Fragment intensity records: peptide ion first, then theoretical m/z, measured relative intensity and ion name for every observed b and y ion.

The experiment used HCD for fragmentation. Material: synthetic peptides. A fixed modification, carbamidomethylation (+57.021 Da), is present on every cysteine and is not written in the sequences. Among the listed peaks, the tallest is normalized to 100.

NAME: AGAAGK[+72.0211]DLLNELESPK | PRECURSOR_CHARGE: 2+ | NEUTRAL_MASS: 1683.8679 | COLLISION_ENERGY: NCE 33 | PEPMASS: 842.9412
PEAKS
mass_to_charge = 129.066 | int = 2 | annotation = b2
mass_to_charge = 147.113 | int = 7 | annotation = y1
mass_to_charge = 200.103 | int = 4 | annotation = b3
mass_to_charge = 244.166 | int = 12 | annotation = y2
mass_to_charge = 271.140 | int = 2 | annotation = b4
mass_to_charge = 331.198 | int = 3 | annotation = y3
mass_to_charge = 528.278 | int = 1 | annotation = b6
mass_to_charge = 643.305 | int = 2 | annotation = b7
mass_to_charge = 702.367 | int = 100 | annotation = y6
mass_to_charge = 929.494 | int = 2 | annotation = y8
mass_to_charge = 1157.605 | int = 2 | annotation = y10
mass_to_charge = 1357.721 | int = 1 | annotation = y11
//

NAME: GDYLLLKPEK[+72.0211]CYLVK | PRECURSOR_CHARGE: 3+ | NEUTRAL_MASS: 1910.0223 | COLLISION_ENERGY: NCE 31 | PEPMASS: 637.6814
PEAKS
mass_to_charge = 147.113 | int = 100 | annotation = y1
mass_to_charge = 173.056 | int = 24 | annotation = b2
mass_to_charge = 246.181 | int = 19 | annotation = y2
mass_to_charge = 336.119 | int = 94 | annotation = b3
mass_to_charge = 359.265 | int = 6 | annotation = y3
mass_to_charge = 449.203 | int = 16 | annotation = b4
mass_to_charge = 450.763 | int = 4 | annotation = b8²⁺
mass_to_charge = 515.284 | int = 9 | annotation = b9²⁺
mass_to_charge = 522.329 | int = 15 | annotation = y4
mass_to_charge = 562.287 | int = 18 | annotation = b5
mass_to_charge = 675.371 | int = 26 | annotation = b6
mass_to_charge = 776.889 | int = 7 | annotation = b12²⁺
mass_to_charge = 869.994 | int = 6 | annotation = y13²⁺
mass_to_charge = 1011.518 | int = 3 | annotation = y7
mass_to_charge = 1029.562 | int = 9 | annotation = b9
mass_to_charge = 1108.571 | int = 2 | annotation = y8
//

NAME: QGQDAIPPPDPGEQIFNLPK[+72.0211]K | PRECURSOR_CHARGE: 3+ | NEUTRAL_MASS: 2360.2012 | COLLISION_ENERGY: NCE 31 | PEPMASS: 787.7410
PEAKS
mass_to_charge = 147.113 | int = 37 | annotation = y1
mass_to_charge = 314.146 | int = 16 | annotation = b3
mass_to_charge = 347.229 | int = 14 | annotation = y2
mass_to_charge = 429.173 | int = 8 | annotation = b4
mass_to_charge = 444.282 | int = 100 | annotation = y3
mass_to_charge = 500.210 | int = 25 | annotation = b5
mass_to_charge = 557.366 | int = 10 | annotation = y4
mass_to_charge = 613.294 | int = 41 | annotation = b6
mass_to_charge = 671.409 | int = 8 | annotation = y5
mass_to_charge = 671.872 | int = 17 | annotation = y11²⁺
mass_to_charge = 710.347 | int = 3 | annotation = b7
mass_to_charge = 729.385 | int = 1 | annotation = y12²⁺
mass_to_charge = 777.912 | int = 16 | annotation = y13²⁺
mass_to_charge = 807.400 | int = 5 | annotation = b8
mass_to_charge = 818.477 | int = 38 | annotation = y6
mass_to_charge = 826.438 | int = 40 | annotation = y14²⁺
mass_to_charge = 874.965 | int = 59 | annotation = y15²⁺
mass_to_charge = 904.452 | int = 2 | annotation = b9
mass_to_charge = 931.561 | int = 13 | annotation = y7
mass_to_charge = 1024.539 | int = 2 | annotation = y18²⁺
mass_to_charge = 1059.620 | int = 5 | annotation = y8
mass_to_charge = 1173.553 | int = 2 | annotation = b12
mass_to_charge = 1245.684 | int = 3 | annotation = y10
mass_to_charge = 1302.596 | int = 2 | annotation = b13
mass_to_charge = 1342.737 | int = 10 | annotation = y11
mass_to_charge = 1457.763 | int = 1 | annotation = y12
mass_to_charge = 1554.816 | int = 4 | annotation = y13
mass_to_charge = 1748.922 | int = 1 | annotation = y15
//

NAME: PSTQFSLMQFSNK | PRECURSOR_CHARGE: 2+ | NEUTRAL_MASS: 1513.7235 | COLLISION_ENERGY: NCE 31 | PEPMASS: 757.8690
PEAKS
mass_to_charge = 147.113 | int = 69 | annotation = y1
mass_to_charge = 185.092 | int = 31 | annotation = b2
mass_to_charge = 261.156 | int = 100 | annotation = y2
mass_to_charge = 286.140 | int = 12 | annotation = b3
mass_to_charge = 348.188 | int = 22 | annotation = y3
mass_to_charge = 414.198 | int = 23 | annotation = b4
mass_to_charge = 434.223 | int = 2 | annotation = y7²⁺
mass_to_charge = 495.256 | int = 24 | annotation = y4
mass_to_charge = 551.273 | int = 6 | annotation = y9²⁺
mass_to_charge = 561.267 | int = 11 | annotation = b5
mass_to_charge = 615.303 | int = 3 | annotation = y10²⁺
mass_to_charge = 623.315 | int = 16 | annotation = y5
mass_to_charge = 709.343 | int = 26 | annotation = y12²⁺
mass_to_charge = 754.355 | int = 21 | annotation = y6
mass_to_charge = 761.383 | int = 2 | annotation = b7
mass_to_charge = 867.439 | int = 19 | annotation = y7
mass_to_charge = 954.471 | int = 27 | annotation = y8
mass_to_charge = 1020.482 | int = 11 | annotation = b9
mass_to_charge = 1101.540 | int = 25 | annotation = y9
mass_to_charge = 1229.598 | int = 10 | annotation = y10
mass_to_charge = 1330.646 | int = 3 | annotation = y11
mass_to_charge = 1417.678 | int = 2 | annotation = y12
//

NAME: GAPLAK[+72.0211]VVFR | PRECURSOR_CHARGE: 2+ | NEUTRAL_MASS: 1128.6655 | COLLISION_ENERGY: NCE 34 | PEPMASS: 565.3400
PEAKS
mass_to_charge = 129.066 | int = 3 | annotation = b2
mass_to_charge = 175.119 | int = 15 | annotation = y1
mass_to_charge = 226.119 | int = 11 | annotation = b3
mass_to_charge = 322.187 | int = 12 | annotation = y2
mass_to_charge = 339.203 | int = 4 | annotation = b4
mass_to_charge = 360.724 | int = 2 | annotation = y5²⁺
mass_to_charge = 396.242 | int = 2 | annotation = y6²⁺
mass_to_charge = 410.240 | int = 2 | annotation = b5
mass_to_charge = 421.256 | int = 12 | annotation = y3
mass_to_charge = 452.784 | int = 3 | annotation = y7²⁺
mass_to_charge = 501.311 | int = 44 | annotation = y8²⁺
mass_to_charge = 520.324 | int = 23 | annotation = y4
mass_to_charge = 610.356 | int = 1 | annotation = b6
mass_to_charge = 720.440 | int = 32 | annotation = y5
mass_to_charge = 791.477 | int = 100 | annotation = y6
mass_to_charge = 904.561 | int = 43 | annotation = y7
mass_to_charge = 1001.614 | int = 17 | annotation = y8
//

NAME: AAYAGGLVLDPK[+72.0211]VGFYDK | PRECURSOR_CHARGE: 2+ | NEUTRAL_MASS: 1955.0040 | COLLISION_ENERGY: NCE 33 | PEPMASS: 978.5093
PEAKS
mass_to_charge = 143.081 | int = 4 | annotation = b2
mass_to_charge = 147.113 | int = 18 | annotation = y1
mass_to_charge = 262.140 | int = 10 | annotation = y2
mass_to_charge = 306.145 | int = 22 | annotation = b3
mass_to_charge = 425.203 | int = 11 | annotation = y3
mass_to_charge = 491.225 | int = 9 | annotation = b6
mass_to_charge = 572.271 | int = 6 | annotation = y4
mass_to_charge = 604.309 | int = 15 | annotation = b7
mass_to_charge = 629.293 | int = 40 | annotation = y5
mass_to_charge = 728.361 | int = 24 | annotation = y6
mass_to_charge = 1025.530 | int = 100 | annotation = y8
mass_to_charge = 1140.557 | int = 20 | annotation = y9
mass_to_charge = 1253.641 | int = 24 | annotation = y10
mass_to_charge = 1352.710 | int = 25 | annotation = y11
mass_to_charge = 1579.837 | int = 12 | annotation = y14
//

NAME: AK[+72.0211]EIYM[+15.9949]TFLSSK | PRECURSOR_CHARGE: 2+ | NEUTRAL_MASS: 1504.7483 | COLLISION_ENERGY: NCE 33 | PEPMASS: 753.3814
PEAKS
mass_to_charge = 147.113 | int = 14 | annotation = y1
mass_to_charge = 234.145 | int = 14 | annotation = y2
mass_to_charge = 272.160 | int = 100 | annotation = b2
mass_to_charge = 321.177 | int = 35 | annotation = y3
mass_to_charge = 401.203 | int = 72 | annotation = b3
mass_to_charge = 434.261 | int = 23 | annotation = y4
mass_to_charge = 496.742 | int = 2 | annotation = y8²⁺
mass_to_charge = 514.287 | int = 7 | annotation = b4
mass_to_charge = 581.329 | int = 16 | annotation = y5
mass_to_charge = 677.350 | int = 1 | annotation = b5
mass_to_charge = 682.377 | int = 22 | annotation = y6
mass_to_charge = 829.412 | int = 17 | annotation = y7
mass_to_charge = 925.434 | int = 1 | annotation = b7
mass_to_charge = 992.476 | int = 46 | annotation = y8
mass_to_charge = 1105.560 | int = 27 | annotation = y9
mass_to_charge = 1234.602 | int = 45 | annotation = y10
//

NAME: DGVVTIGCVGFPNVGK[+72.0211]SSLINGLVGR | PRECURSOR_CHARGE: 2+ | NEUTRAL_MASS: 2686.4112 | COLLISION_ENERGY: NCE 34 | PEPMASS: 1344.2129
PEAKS
mass_to_charge = 175.119 | int = 18 | annotation = y1
mass_to_charge = 232.140 | int = 15 | annotation = y2
mass_to_charge = 272.124 | int = 36 | annotation = b3
mass_to_charge = 331.209 | int = 9 | annotation = y3
mass_to_charge = 472.240 | int = 9 | annotation = b5
mass_to_charge = 501.314 | int = 13 | annotation = y5
mass_to_charge = 615.357 | int = 29 | annotation = y6
mass_to_charge = 728.441 | int = 13 | annotation = y7
mass_to_charge = 928.557 | int = 8 | annotation = y9
mass_to_charge = 1015.589 | int = 18 | annotation = y10
mass_to_charge = 1272.727 | int = 44 | annotation = y12
mass_to_charge = 1371.795 | int = 9 | annotation = y13
mass_to_charge = 1582.891 | int = 100 | annotation = y15
mass_to_charge = 1729.960 | int = 9 | annotation = y16
mass_to_charge = 1786.981 | int = 37 | annotation = y17
mass_to_charge = 1886.049 | int = 9 | annotation = y18
//

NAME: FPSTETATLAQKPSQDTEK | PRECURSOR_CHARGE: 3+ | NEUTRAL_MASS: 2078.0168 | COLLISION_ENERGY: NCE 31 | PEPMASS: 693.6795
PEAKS
mass_to_charge = 147.113 | int = 100 | annotation = y1
mass_to_charge = 245.128 | int = 16 | annotation = b2
mass_to_charge = 276.155 | int = 11 | annotation = y2
mass_to_charge = 332.160 | int = 2 | annotation = b3
mass_to_charge = 354.164 | int = 10 | annotation = y6²⁺
mass_to_charge = 377.203 | int = 15 | annotation = y3
mass_to_charge = 402.690 | int = 13 | annotation = y7²⁺
mass_to_charge = 433.208 | int = 9 | annotation = b4
mass_to_charge = 466.738 | int = 10 | annotation = y8²⁺
mass_to_charge = 492.230 | int = 3 | annotation = y4
mass_to_charge = 530.767 | int = 9 | annotation = y9²⁺
mass_to_charge = 562.251 | int = 60 | annotation = b5
mass_to_charge = 730.375 | int = 10 | annotation = b14²⁺
mass_to_charge = 734.336 | int = 10 | annotation = b7
mass_to_charge = 759.394 | int = 30 | annotation = y14²⁺
mass_to_charge = 804.373 | int = 79 | annotation = y7
mass_to_charge = 823.915 | int = 42 | annotation = y15²⁺
mass_to_charge = 835.383 | int = 6 | annotation = b8
mass_to_charge = 874.439 | int = 40 | annotation = y16²⁺
mass_to_charge = 917.955 | int = 18 | annotation = y17²⁺
mass_to_charge = 932.468 | int = 25 | annotation = y8
mass_to_charge = 966.481 | int = 71 | annotation = y18²⁺
mass_to_charge = 1060.527 | int = 15 | annotation = y9
mass_to_charge = 1131.564 | int = 27 | annotation = y10
mass_to_charge = 1416.733 | int = 6 | annotation = y13
//

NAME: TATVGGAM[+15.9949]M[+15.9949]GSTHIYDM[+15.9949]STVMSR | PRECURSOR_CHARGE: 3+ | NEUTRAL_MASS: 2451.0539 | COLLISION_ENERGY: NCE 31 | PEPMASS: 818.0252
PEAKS
mass_to_charge = 173.092 | int = 98 | annotation = b2
mass_to_charge = 175.119 | int = 62 | annotation = y1
mass_to_charge = 274.140 | int = 100 | annotation = b3
mass_to_charge = 297.157 | int = 2 | annotation = y5²⁺
mass_to_charge = 373.208 | int = 12 | annotation = b4
mass_to_charge = 393.191 | int = 33 | annotation = y3
mass_to_charge = 414.191 | int = 8 | annotation = y7²⁺
mass_to_charge = 430.230 | int = 6 | annotation = b5
mass_to_charge = 492.260 | int = 12 | annotation = y4
mass_to_charge = 553.236 | int = 4 | annotation = y9²⁺
mass_to_charge = 593.308 | int = 43 | annotation = y5
mass_to_charge = 674.305 | int = 24 | annotation = b14²⁺
mass_to_charge = 678.308 | int = 20 | annotation = y11²⁺
mass_to_charge = 728.832 | int = 38 | annotation = y12²⁺
mass_to_charge = 800.858 | int = 8 | annotation = y14²⁺
mass_to_charge = 827.375 | int = 10 | annotation = y7
mass_to_charge = 942.402 | int = 3 | annotation = y8
mass_to_charge = 983.412 | int = 11 | annotation = y17²⁺
mass_to_charge = 996.412 | int = 13 | annotation = b11
mass_to_charge = 1011.923 | int = 13 | annotation = y18²⁺
mass_to_charge = 1040.434 | int = 42 | annotation = y19²⁺
mass_to_charge = 1089.968 | int = 27 | annotation = y20²⁺
mass_to_charge = 1139.478 | int = 7 | annotation = b22²⁺
mass_to_charge = 1140.492 | int = 25 | annotation = y21²⁺
mass_to_charge = 1355.608 | int = 18 | annotation = y11
//

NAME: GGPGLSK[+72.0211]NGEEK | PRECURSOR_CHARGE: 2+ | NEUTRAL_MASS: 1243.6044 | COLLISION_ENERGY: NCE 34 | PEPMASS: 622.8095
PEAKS
mass_to_charge = 115.050 | int = 1 | annotation = b2
mass_to_charge = 147.113 | int = 12 | annotation = y1
mass_to_charge = 212.103 | int = 10 | annotation = b3
mass_to_charge = 269.124 | int = 25 | annotation = b4
mass_to_charge = 276.155 | int = 13 | annotation = y2
mass_to_charge = 382.208 | int = 11 | annotation = b5
mass_to_charge = 405.198 | int = 2 | annotation = y3
mass_to_charge = 432.209 | int = 1 | annotation = y7²⁺
mass_to_charge = 462.219 | int = 14 | annotation = y4
mass_to_charge = 469.241 | int = 2 | annotation = b6
mass_to_charge = 488.751 | int = 1 | annotation = y8²⁺
mass_to_charge = 517.262 | int = 1 | annotation = y9²⁺
mass_to_charge = 565.788 | int = 72 | annotation = y10²⁺
mass_to_charge = 576.262 | int = 25 | annotation = y5
mass_to_charge = 594.299 | int = 5 | annotation = y11²⁺
mass_to_charge = 669.357 | int = 2 | annotation = b7
mass_to_charge = 776.378 | int = 24 | annotation = y6
mass_to_charge = 863.411 | int = 100 | annotation = y7
mass_to_charge = 976.495 | int = 28 | annotation = y8
mass_to_charge = 1033.516 | int = 47 | annotation = y9
mass_to_charge = 1130.569 | int = 4 | annotation = y10
//